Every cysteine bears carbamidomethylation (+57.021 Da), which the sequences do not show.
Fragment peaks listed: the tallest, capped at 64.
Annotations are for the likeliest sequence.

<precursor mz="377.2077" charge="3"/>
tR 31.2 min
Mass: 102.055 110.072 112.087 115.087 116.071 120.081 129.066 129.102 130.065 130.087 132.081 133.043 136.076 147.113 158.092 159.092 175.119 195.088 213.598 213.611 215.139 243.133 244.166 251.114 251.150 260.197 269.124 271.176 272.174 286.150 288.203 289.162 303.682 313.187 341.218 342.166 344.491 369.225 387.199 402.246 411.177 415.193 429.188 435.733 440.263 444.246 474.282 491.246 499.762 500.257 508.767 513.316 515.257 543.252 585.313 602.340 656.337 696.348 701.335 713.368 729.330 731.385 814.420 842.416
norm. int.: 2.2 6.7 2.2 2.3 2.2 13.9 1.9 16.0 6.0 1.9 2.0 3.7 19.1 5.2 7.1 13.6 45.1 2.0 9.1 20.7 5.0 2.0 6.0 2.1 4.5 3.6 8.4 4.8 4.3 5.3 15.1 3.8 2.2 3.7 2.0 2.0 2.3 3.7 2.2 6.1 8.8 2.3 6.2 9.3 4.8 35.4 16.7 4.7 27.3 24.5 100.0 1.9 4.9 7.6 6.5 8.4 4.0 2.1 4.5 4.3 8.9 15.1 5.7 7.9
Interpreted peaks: 102.06 is imm(E); 112.09 is imm(R-NH3); 158.09 is y1-NH3; 159.09 is imm(W); 175.12 is y1; 215.14 is a2; 243.13 is b2; 271.18 is y2-NH3; 286.15 is internal-ER; 288.20 is y2; 415.19 is internal-ERE; 435.73 is y6-NH3++; 444.25 is y6++; 474.28 is y3; 499.76 is y7-H2O++; 500.26 is y7-NH3++; 508.77 is y7++; 543.25 is internal-EREQ; 585.31 is y4-NH3; 602.34 is y4; 656.34 is b5; 713.37 is y5-H2O; 731.39 is y5; 814.42 is a6; 842.42 is b6
Proposed sequence: IEREQWLR, probability 95%
Modifications: none
Molecular formula: C50H80N16O14
Theoretical neutral mass: 1128.6040 Da
Share of listed intensity explained: 64%
Bond coverage: 7 of 7
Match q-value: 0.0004
Order not shown by the fragments: none

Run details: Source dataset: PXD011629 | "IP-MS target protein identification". Recorded for this sample: material: SDS-PAGE gel band of immunoprecipitate; treatment: immunoprecipitation with monoclonal antibody; extract: antibody pull-down, in-gel digest. The peptides come from proteins digested with trypsin. How were the ions fragmented? By HCD.